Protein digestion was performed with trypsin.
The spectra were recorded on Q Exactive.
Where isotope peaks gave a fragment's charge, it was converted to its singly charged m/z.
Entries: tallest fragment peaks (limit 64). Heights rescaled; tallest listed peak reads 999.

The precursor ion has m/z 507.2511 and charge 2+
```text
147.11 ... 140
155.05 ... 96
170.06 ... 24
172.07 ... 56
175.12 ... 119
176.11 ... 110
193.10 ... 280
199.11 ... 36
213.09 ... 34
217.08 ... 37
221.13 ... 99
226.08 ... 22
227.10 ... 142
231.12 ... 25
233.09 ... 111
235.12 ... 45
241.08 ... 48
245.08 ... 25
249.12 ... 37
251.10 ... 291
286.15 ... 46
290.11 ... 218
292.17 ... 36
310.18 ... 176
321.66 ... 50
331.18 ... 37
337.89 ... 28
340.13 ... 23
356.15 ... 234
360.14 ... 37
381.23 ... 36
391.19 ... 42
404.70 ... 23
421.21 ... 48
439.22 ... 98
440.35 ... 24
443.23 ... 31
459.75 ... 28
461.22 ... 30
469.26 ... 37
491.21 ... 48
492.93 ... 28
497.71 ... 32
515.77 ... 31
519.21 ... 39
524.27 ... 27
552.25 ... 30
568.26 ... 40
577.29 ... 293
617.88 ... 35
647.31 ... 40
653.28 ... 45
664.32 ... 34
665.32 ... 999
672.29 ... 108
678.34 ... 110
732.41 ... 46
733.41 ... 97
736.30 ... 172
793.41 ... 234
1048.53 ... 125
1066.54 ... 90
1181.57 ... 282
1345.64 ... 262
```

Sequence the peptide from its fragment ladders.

In neutral form, the 2+ precursor at m/z 507.2511 has a mass of 1012.488 Da.

y-ion series, C-terminus onward, starting at 19.018 (water plus a proton):
y1 147.11: +128.09 = K
y2 310.18: +163.07 = Y
y3 439.22: +129.04 = E
y4 568.26: +129.04 = E
y5 665.32: +97.06 = P
y6 793.41: +128.09 = K
From the last y ion to the whole peptide (MH+): 220.08 = a gap, perhaps G + Y

Sequence with mass gaps: <220.08>KPEEYK.

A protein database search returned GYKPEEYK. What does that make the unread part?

GY accounts for the 220.08 gap (calc. 220.085).
The whole peptide comes to 1012.487 Da, against 1012.488 measured.

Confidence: almost certain
Fragment annotation: 147.11 y(1), 193.10 a(2), 292.17 y(2)-H2O, 310.18 y(2), 331.18 b(3)-H2O, 356.15 int. PEE, 421.21 y(3)-H2O, 439.22 y(3), 568.26 y(4), 647.31 y(5)-H2O, 665.32 y(5), 793.41 y(6)